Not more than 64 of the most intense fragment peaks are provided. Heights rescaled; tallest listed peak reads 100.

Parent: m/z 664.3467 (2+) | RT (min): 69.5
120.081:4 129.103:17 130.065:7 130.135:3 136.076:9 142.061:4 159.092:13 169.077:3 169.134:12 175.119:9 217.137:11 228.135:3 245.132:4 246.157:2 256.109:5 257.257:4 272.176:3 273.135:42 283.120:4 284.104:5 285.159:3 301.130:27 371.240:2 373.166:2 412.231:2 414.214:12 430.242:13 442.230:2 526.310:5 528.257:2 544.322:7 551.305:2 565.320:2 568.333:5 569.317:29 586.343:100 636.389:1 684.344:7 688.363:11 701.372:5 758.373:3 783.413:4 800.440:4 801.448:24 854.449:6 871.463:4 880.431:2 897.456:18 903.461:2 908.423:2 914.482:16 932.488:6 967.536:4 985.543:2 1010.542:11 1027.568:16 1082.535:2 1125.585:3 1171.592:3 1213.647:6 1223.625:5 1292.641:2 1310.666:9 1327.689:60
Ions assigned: y_1 (175.12), y_2 (246.16), y_5 (586.34), y_6 (701.37), y_7 (800.44), y_8 (914.48), y_9 (1027.57), y_10 (1213.65), b_2 (301.13), b_3 (414.21), b_4 (528.26), b_9 (1082.54), y_5-H2O (568.33), y_5-NH3 (569.32), y_5-NH3(2+) (285.16), y_6-NH3 (684.34), y_7-NH3 (783.41), y_8-NH3 (897.46), y_9-NH3 (1010.54), b_2-H2O (283.12), b_2-NH3 (284.10), b_8-H2O (908.42), a_2 (273.14), parent (1327.69), int IN (228.14), int PSRA (412.23), int INVD (442.23), imm(W) (159.09)
Candidate sequences:
1. NWINVDPSRAR, probability 99%
Mods: none
Precursor mass error: -0.3 ppm
Explained intensity: 67%
Bonds covered: 8 of 10
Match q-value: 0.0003
Source protein: Transmembrane prolyl 4-hydroxylase (P4HTM, Q9NXG6)
Measured neutral mass: 1326.679 Da
Order not fixed by the main ion series: P7-R9

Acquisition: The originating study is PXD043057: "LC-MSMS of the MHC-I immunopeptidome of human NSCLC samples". The sample originates from Homo sapiens. Recorded for this sample: material: lung tumor tissue; clinical group: non-small cell lung carcinoma; extract: MHC class I immunoprecipitation (W6/32), eluted peptides. These are peptides measured without any protease digest. Recorded on orbitrap.